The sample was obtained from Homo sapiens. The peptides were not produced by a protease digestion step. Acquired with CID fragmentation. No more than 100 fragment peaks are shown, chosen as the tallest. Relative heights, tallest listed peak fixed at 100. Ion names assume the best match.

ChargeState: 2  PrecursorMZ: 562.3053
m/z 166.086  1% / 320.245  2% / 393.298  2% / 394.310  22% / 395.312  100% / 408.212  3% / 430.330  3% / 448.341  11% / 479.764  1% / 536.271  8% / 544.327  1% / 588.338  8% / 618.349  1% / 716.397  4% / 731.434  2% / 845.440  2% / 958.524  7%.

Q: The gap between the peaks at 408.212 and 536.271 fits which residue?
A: The gap comes to 128.059. The residue that fits is glutamine (Q), residue mass 128.059.

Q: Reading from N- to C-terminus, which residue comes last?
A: F, phenylalanine.

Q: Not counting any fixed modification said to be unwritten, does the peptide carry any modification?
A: None to report.

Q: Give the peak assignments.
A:
166.086	y(1)
408.212	y(3)
536.271	y(4)
588.338	b(5)
716.397	b(6)
845.440	b(7)
958.524	b(8)

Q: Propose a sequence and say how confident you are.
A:
  VFDLIQELF (98%)